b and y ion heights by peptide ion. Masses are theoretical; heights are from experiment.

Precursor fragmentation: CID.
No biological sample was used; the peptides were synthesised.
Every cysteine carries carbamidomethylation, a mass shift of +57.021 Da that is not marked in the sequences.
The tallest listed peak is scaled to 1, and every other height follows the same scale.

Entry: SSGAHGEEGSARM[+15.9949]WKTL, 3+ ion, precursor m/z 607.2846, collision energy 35
{232.09, 0.01} (b3)
{233.15, 0.07} (y2)
{303.13, 0.01} (b4)
{361.24, 0.02} (y3)
{440.19, 0.06} (b5)
{461.25, 0.02} (y7^2)
{485.70, 0.05} (b11^2)
{497.21, 0.02} (b6)
{504.77, 0.02} (y8^2)
{533.28, 0.14} (y9^2)
{547.32, 0.07} (y4)
{563.75, 0.36} (b12^2)
{597.80, 0.07} (y10^2)
{626.25, 0.04} (b7)
{637.26, 0.04} (b13^2)
{662.32, 0.03} (y11^2)
{690.83, 0.12} (y12^2)
{694.36, 0.02} (y5)
{730.30, 0.09} (b14^2)
{755.30, 0.07} (b8)
{759.36, 0.22} (y13^2)
{794.88, 1.00} (y14^2)
{812.32, 0.03} (b9)
{823.39, 0.12} (y15^2)
{844.88, 0.01} (b16^2)
{850.46, 0.05} (y6)
{899.35, 0.01} (b10)
{921.50, 0.01} (y7)
{970.39, 0.01} (b11)

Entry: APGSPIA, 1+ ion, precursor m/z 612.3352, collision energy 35
{203.14, 0.02} (y2)
{226.12, 0.02} (b3)
{300.19, 1.00} (y3)
{313.15, 0.34} (b4)
{387.22, 0.08} (y4)
{410.20, 0.06} (b5)
{444.25, 0.03} (y5)
{523.29, 0.83} (b6)
{541.30, 0.30} (y6)

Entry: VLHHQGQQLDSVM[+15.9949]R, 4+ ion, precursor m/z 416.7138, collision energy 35
{254.63, 0.03} (y4^2)
{310.16, 0.01} (b8^3)
{312.14, 0.02} (y5^2)
{322.15, 0.40} (y2)
{347.86, 0.12} (b9^3)
{386.20, 0.21} (b10^3)
{400.71, 0.04} (b7^2)
{432.72, 1.00} (y7^2)
{438.88, 0.02} (y11^3)
{448.23, 0.03} (b12^3)
{464.74, 0.33} (b8^2)
{508.25, 0.13} (y4)
{521.28, 0.04} (b9^2)
{522.26, 0.03} (y13^3)
{578.80, 0.08} (b10^2)
{622.31, 0.05} (b11^2)
{623.28, 0.10} (y5)

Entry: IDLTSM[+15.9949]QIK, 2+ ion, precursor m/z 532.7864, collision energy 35
{229.12, 0.32} (b2)
{260.20, 0.11} (y2)
{342.20, 0.18} (b3)
{388.26, 0.06} (y3)
{418.73, 0.50} (y7^2)
{443.25, 0.20} (b4)
{476.24, 0.11} (y8^2)
{622.32, 0.80} (y5)
{677.32, 0.05} (b6)
{723.37, 1.00} (y6)
{805.38, 0.06} (b7)
{836.45, 0.97} (y7)
{918.46, 0.27} (b8)
{951.48, 0.21} (y8)